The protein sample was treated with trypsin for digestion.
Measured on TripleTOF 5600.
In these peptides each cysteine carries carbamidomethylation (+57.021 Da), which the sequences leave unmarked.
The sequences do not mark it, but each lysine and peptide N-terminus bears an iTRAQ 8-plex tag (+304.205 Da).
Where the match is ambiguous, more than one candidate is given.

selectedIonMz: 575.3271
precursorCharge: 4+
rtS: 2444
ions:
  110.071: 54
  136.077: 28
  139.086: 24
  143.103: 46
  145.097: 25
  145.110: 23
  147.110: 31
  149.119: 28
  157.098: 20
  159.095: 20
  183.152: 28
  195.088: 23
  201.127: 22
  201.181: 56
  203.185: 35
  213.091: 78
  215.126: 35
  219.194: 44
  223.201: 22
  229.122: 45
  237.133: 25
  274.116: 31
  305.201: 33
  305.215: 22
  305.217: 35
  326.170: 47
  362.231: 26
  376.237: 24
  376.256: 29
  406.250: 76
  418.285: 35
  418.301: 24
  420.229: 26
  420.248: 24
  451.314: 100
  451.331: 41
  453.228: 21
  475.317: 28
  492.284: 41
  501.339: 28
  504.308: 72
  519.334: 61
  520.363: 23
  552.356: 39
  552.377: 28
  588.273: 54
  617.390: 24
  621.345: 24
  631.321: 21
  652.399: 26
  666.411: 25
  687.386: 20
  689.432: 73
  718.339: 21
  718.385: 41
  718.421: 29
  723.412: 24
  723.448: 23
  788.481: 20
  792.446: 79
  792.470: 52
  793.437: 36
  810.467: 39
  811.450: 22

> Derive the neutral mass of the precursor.
That works out to 2297.279 Da: (m/z − 1.00728) × 4.

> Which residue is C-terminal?
The residue is lysine (K).

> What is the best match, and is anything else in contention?
TIFGSIPDIFDVHTK, secure, 99%

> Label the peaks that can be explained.
451.314 is y(1); 792.446 is b(5)-H2O; 406.250 is b(1); 689.432 is y(3); 519.334 is b(2); 110.071 is Imm-H; 326.170 is internal-IPD; 552.356 is y(2); 810.467 is b(5); 501.339 is b(2)-H2O; 666.411 is b(3); 723.448 is b(4); 788.481 is y(4)

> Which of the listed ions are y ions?
y1, y2, y3 and y4.

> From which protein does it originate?
Epithelial cell transforming 2 (ECT2, A0ABI7Y048), residues 554 to 568.

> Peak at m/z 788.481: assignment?
Identity of m/z 788.481: y(4) - the last 4 residues (VHTK), charge 1+.

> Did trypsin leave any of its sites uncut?
No site was missed.